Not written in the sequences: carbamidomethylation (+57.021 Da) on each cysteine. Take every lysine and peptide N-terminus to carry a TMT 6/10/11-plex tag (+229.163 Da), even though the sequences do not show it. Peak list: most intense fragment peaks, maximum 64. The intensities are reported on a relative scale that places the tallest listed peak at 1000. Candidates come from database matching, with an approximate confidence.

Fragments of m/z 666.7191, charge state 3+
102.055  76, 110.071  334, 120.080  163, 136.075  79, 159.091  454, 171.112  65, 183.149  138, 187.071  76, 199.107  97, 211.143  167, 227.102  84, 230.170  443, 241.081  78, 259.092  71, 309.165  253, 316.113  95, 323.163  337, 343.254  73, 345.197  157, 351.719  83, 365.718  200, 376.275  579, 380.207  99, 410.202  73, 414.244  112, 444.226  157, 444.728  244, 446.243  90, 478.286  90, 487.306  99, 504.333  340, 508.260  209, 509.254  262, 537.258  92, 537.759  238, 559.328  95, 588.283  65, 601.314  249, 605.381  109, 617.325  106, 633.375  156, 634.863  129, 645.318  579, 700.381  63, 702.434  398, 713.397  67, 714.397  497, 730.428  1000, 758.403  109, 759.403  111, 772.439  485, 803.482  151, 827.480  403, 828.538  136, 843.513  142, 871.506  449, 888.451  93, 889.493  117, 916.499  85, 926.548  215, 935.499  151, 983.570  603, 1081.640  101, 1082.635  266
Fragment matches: 376.28 -> y1 +K, 504.33 -> y2 +Q, 633.38 -> y3 +E, 730.43 -> y4 +P, 365.72 -> y4++, 916.50 -> y5 +W, 601.31 -> b3 +QNE, 714.40 -> b4 +I, 827.48 -> b5 +L, 926.55 -> b6 +V, 983.57 -> b7 +G, 1082.64 -> b8 +V, 487.31 -> y2-NH3, 713.40 -> y4-NH3, 102.06 -> Imm-E, 159.09 -> Imm-W, 230.17 -> cleaved tag
Assignment: QNEILVGVWPEQK
P(correct): 0.99
Other contenders: none
Mods: only the fixed ones
Molecular formula: C86[13C]8H150N20[15N]2O25
Bond coverage: 10 of 12
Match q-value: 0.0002
Protein's organism: Felis catus
Residues whose order the peaks leave open: Q1-E3

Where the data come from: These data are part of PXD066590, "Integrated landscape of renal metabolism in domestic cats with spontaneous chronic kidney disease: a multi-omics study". The sample was sourced from Felis catus. The sample: material: kidney cortex. Proteins were digested with trypsin. The measurements were made on Orbitrap Fusion Lumos.